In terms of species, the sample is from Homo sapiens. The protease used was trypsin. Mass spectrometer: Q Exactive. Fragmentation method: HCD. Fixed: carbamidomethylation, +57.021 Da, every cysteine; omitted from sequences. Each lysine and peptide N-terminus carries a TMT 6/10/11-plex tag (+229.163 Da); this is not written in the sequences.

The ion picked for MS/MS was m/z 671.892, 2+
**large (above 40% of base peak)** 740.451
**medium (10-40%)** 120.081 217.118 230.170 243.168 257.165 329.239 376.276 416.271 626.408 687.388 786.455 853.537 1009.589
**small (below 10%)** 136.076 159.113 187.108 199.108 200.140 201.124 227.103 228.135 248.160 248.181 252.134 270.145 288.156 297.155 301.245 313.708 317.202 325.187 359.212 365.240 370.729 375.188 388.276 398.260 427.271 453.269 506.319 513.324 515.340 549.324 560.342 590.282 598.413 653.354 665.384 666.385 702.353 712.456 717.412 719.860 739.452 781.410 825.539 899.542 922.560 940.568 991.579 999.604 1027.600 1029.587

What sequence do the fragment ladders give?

The 2+ precursor ion, m/z 671.892, has neutral mass 1341.769 Da.

In the b series, reading runs from the N-terminus and begins at a proton (1.007):
b1 329.239: +328.232 = V with the terminal +229.16
b2 416.271: +87.032 = S
b3 513.324: +97.053 = P
b4 626.408: +113.084 = L/I
b5 740.451: +114.043 = N
b6 853.537: +113.086 = L/I
b7 940.568: +87.031 = S
b8 1027.600: +87.032 = S
Remainder from the last b ion to MH+ minus water: 297.17 = a gap that this step does not resolve

Combined: VSPLNLSS{297.17}. These steps give only the mass of each gap. Each L may be isoleucine.

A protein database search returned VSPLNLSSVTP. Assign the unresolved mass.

VTP accounts for the 297.17 gap (calc. 297.169).
Peptide mass: 1341.771 Da (calculated).

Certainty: almost certain, 99%
Ions assigned: b5 (740.45), b2 (416.27), b4 (626.41), b8-H2O (1009.59), cleaved tag (230.17), y2 (217.12), b6 (853.54), b1 (329.24), b7 (940.57), b8 (1027.60), internal LS (201.12), internal LSS (288.16), a4 (598.41), a5 (712.46), a6 (825.54), internal PLN (325.19), a1 (301.25), y2-H2O (199.11), internal SV (187.11), internal SSVT (375.19), internal LN (228.14), b2-H2O (398.26), internal SV-CO (159.11), internal LN-CO (200.14), b7-H2O (922.56), a2 (388.28), internal LSS-H2O (270.15), a8 (999.60), b3 (513.32)